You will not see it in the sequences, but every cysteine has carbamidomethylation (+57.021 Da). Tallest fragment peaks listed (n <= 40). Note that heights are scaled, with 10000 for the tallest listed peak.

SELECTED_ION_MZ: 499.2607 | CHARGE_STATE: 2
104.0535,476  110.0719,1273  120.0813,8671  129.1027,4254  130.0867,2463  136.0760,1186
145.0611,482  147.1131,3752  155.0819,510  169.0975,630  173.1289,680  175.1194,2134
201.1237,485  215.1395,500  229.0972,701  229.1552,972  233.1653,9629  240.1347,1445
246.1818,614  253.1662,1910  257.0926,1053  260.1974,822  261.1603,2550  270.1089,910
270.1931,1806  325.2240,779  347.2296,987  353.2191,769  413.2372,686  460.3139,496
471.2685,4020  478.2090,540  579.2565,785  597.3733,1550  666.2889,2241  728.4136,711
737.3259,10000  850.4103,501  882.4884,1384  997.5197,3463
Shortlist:
  DGPMHITVK: 0.99
Modified residues: none
Chemical formula: C43H72N12O13S
Calculated monoisotopic mass: 996.5063 Da
Mass error: +0.6 ppm
Backbone bonds with an ion: 8 of 8
From protein: Proline-rich protein 11 (Prr11, Q8BHE0)
Position in protein: 229-237
Taxon: Mus musculus
Measured neutral mass: 996.507 Da
Stretches of unproven order: none
Fragment ions:
104.0535: immonium M
110.0719: immonium H
129.1027: y1-H2O
130.0867: y1-NH3
145.0611: a2
147.1131: y1
229.1552: y2-NH3
246.1818: y2
270.1089: b3
347.2296: y3
413.2372: y7++
460.3139: y4
597.3733: y5
728.4136: y6
882.4884: y8
997.5197: parent

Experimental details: Sample origin: Mus musculus. Peptides were produced with trypsin as the protease. Instrument used: Q Exactive HF. Charge deconvolution was applied to those fragments whose charge was readable.